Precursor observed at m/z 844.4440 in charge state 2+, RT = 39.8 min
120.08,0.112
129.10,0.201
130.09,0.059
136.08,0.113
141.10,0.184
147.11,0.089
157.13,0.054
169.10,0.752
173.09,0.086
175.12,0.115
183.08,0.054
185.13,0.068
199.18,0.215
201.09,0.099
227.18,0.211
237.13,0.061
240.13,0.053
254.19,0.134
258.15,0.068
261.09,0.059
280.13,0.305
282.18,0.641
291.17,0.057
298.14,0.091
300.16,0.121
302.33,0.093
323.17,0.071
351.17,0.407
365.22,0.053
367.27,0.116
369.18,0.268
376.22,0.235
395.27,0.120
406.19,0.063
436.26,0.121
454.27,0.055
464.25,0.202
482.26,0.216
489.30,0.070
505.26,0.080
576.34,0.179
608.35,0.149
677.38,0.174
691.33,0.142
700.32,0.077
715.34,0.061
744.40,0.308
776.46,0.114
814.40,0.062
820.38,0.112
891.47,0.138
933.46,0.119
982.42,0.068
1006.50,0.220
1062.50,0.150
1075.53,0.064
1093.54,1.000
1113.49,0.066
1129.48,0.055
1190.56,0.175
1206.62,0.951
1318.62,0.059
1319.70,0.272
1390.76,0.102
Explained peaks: 1093.54 (y10), 1206.62 (y11), 169.10 (int(AP)), 282.18 (int(PAI)), 351.17 (b4-H2O), 744.40 (y14²⁺), 280.13 (b3-H2O), 1319.70 (y12), 369.18 (b4), 376.22 (y3), 1006.50 (y9), 482.26 (b5), 199.18 (int(II-CO)), 227.18 (int(II)), 464.25 (b5-H2O), 129.10 (y1-H2O), 141.10 (int(AP-CO)), 576.34 (y5), 677.38 (y6), 891.47 (y8), 395.27 (int(PAII)), 776.46 (y7), 1390.76 (y13), 201.09 (b2), 298.14 (b3), 147.11 (y1), 173.09 (a2), 489.30 (y4), 258.15 (y2-NH3), 1075.53 (y10-H2O), 130.09 (y1-NH3), 454.27 (a5), 183.08 (b2-H2O), 240.13 (int(APA))
Proposed sequence: EAPAIISDDVTSLTQK
Confidence in the match: high
Other candidates: none close
Elemental formula: C72H122N18O28
Precursor error: +3.5 ppm
Explained intensity: 75%
Backbone bonds with an ion: 13 of 15
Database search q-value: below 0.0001
Neutral mass: 1686.873 Da
Stretches of unproven order: E1-A2, T14-Q15
Apparently also in the isolation window: IADAQQELEWAQMR/2 at m/z 844.91, with 175.12 (y1), 185.13 (b2), 300.16 (b3), 505.26 (y4), 691.33 (y5), 820.38 (y6), 933.46 (y7), 1062.50 (y8), 1190.56 (y9), 1318.62 (y10)

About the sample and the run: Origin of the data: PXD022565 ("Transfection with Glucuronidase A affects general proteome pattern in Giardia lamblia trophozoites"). Origin (species): Giardia duodenalis assemblage B. Enzymatic digestion was performed using trypsin. MS instrument: Q Exactive HF | fragmentation: HCD.